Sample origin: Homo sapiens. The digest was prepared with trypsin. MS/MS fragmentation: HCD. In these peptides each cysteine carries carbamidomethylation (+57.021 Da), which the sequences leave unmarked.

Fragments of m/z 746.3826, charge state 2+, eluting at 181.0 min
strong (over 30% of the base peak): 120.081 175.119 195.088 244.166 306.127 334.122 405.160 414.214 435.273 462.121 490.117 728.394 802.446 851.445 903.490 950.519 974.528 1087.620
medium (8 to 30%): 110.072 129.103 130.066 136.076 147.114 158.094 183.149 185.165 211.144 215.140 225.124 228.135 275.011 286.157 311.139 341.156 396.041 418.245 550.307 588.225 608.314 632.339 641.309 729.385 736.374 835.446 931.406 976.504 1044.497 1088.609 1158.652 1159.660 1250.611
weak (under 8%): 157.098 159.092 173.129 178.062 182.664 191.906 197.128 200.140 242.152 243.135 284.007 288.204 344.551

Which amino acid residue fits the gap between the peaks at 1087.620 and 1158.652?
The gap comes to 71.032. The residue that fits is alanine (A), residue mass 71.037.

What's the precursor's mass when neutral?
Neutral mass: 1490.751 Da; formula: (m/z − 1.00728) × 2.

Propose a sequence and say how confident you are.
  M[+15.9949]WALATGLGSEAIR	0.90

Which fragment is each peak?
175.119 -> y1, 405.160 -> b3, 974.528 -> y10, 903.490 -> y9, 334.122 -> b2, 1087.620 -> y11, 306.127 -> a2, 802.446 -> y8, 728.394 -> y7-NH3, 1159.660 -> y12 isotope, 632.339 -> y6, 1158.652 -> y12, 158.094 -> y1-NH3, 228.135 -> internal GLG, 288.204 -> y2, 159.092 -> immonium W

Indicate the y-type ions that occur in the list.
y1, y2, y6, y8, y9, y10, y11 and y12.

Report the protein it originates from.
Puratrophin-1 (PLEKHG4, Q58EX7), residues 609 to 622.

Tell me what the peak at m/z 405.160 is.
It is b3 at m/z 405.160: the first 3 residues (MWA), charge 1+.